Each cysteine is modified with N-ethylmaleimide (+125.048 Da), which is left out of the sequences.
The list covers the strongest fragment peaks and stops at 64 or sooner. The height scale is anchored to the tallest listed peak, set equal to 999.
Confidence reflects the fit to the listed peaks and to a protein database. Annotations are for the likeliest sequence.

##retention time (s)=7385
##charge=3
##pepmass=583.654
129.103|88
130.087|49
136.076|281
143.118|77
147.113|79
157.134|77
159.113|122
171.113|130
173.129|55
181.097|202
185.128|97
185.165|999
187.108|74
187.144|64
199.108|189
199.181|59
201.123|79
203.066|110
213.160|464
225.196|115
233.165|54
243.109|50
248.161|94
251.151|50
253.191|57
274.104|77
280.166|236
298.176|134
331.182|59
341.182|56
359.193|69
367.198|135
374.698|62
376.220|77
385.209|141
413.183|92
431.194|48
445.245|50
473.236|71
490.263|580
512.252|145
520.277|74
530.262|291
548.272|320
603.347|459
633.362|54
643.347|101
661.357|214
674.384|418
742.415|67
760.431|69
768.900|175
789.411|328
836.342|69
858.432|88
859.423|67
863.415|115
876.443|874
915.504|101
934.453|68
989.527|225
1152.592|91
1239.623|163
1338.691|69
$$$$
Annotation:
ion	m/z
a2	185.165
y8	876.443
y4	490.263
b2	213.160
y5	603.347
y6	674.384
y7	789.411
internal-PTVSY	548.272
immonium Y	136.076
internal-VPT-H2O	280.166
y9	989.527
internal-PTVSYI	661.357
internal-PT-H2O	181.097
internal-PT	199.108
y14^2	768.900
y11	1239.623
internal-PTVS	385.209
internal-VPT	298.176
internal-PT-CO	171.113
internal-VS-CO	159.113
internal-SD	203.066
internal-AI	185.128
y2	248.161
y10	1152.592
y1-H2O	129.103
y8-H2O	858.432
internal-TV	201.123
y1	147.113
internal-SDA	274.104
y3	376.220
internal-AI-CO	157.134
internal-VS	187.108
y4-NH3	473.236
y3-NH3	359.193
y12	1338.691
b7	760.431
b7-H2O	742.415
y8-NH3	859.423
internal-TV-CO	173.129
internal-NQ	243.109
y1-NH3	130.087
Sequence: LVPTVSYISDAINQTK 0.99
Monoisotopic mass: 1747.9356 Da
Explained intensity: 81%
Order not fixed by the main ion series: L1-V2, P3-T4

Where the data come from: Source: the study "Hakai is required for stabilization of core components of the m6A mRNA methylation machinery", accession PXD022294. Source species: Drosophila melanogaster. Experimental condition: strain: S2R+; material: cells; silac mix: Hakai knockdown (heavy) vs lacZ control knockdown (light), forward. Proteins were subjected to digestion with trypsin. Fragmentation by HCD; spectra measured on Q Exactive Plus.